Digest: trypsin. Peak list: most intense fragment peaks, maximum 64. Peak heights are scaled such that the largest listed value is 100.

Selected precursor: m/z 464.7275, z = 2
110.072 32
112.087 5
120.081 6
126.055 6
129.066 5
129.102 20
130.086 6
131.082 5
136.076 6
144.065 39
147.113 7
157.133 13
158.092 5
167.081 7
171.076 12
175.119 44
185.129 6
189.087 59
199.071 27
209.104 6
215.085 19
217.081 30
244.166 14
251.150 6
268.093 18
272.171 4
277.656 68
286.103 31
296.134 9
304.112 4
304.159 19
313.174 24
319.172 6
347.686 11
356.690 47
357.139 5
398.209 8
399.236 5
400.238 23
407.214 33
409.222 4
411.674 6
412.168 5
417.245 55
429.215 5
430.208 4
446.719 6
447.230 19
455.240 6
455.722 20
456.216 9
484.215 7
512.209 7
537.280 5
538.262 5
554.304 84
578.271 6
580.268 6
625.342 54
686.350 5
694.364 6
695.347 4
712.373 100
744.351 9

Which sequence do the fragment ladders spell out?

A precursor at m/z 464.7275 with charge 2+ means a neutral mass of 927.440 Da.

The y series goes from the C-terminus, and its starting value is water plus a proton (19.018):
y1 175.119: +156.101 = R
y2 304.159: +129.040 = E
y3 417.245: +113.086 = L/I
y4 554.304: +137.059 = H
y5 625.342: +71.038 = A
y6 712.373: +87.031 = S
From the last y ion to the intact peptide (MH+): 216.07 = a gap consistent with D + T, or E + S

b fragments, read from the N-terminus, starting with one proton (1.007):
b2 217.081: +216.074 = a gap consistent with D + T, or E + S
b3 304.112: +87.031 = S
b5 512.209: +208.097 = a gap consistent with A + H
What is left from the last b ion to MH+ less water: 398.23 = a gap of unknown composition

That gives (216.074 Da)SAHLER; these steps do not settle the rest. Each L may be isoleucine.

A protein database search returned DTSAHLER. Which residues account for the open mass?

216.074 = DT (calculated 216.075)
Calculated mass 927.441 Da; observed 927.440 Da.

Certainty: firm, 99%
Identified fragments: 110.07 is imm H, 112.09 is imm R-NH3, 158.09 is y1-NH3+, 175.12 is y1+, 189.09 is a2+, 199.07 is b2-H2O+, 209.10 is int(AH), 217.08 is b2+, 251.15 is int(HL), 277.66 is y4++, 286.10 is b3-H2O+, 296.13 is int(SAH), 304.11 is b3+, 304.16 is y2+, 313.17 is y5++, 347.69 is y6-H2O++, 356.69 is y6++, 357.14 is b4-H2O+, 398.21 is y7-H2O++, 399.24 is y3-H2O+, 407.21 is y7++, 409.22 is int(SAHL), 417.25 is y3+, 455.72 is prec-H2O++, 456.22 is prec-NH3++, 484.22 is a5+, 512.21 is b5+, 537.28 is y4-NH3+, 554.30 is y4+, 625.34 is y5+, 694.36 is y6-H2O+, 695.35 is y6-NH3+, 712.37 is y6+